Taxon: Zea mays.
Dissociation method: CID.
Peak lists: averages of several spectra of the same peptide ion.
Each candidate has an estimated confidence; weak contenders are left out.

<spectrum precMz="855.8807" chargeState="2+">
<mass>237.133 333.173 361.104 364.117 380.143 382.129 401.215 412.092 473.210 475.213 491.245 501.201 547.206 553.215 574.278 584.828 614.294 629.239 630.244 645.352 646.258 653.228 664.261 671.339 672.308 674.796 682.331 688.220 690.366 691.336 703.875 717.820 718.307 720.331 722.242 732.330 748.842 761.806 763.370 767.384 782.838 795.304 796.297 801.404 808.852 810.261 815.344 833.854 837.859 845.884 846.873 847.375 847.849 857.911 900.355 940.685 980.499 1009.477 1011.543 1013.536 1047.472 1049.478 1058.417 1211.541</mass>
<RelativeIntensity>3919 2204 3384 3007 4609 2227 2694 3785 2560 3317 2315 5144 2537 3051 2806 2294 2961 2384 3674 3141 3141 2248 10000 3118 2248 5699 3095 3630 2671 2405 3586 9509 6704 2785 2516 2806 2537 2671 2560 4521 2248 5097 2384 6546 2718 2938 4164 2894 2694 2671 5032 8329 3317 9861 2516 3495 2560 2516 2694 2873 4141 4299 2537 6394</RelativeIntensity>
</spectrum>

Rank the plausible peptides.
1. FESHYMDNLVGNER	99%

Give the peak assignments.
475.213 (y4), 574.278 (y5), 801.404 (y7), 401.215 (y7++), 1047.472 (y9), 717.820 (y12++), 501.201 (b4), 664.261 (b5), 795.304 (b6), 646.258 (b5-H2O), 473.210 (a4), 846.873 (p-H2O++), 847.375 (p-NH3++), 796.297 (b6 isotope)

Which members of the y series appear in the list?
y4, y5, y7, y9 and y12.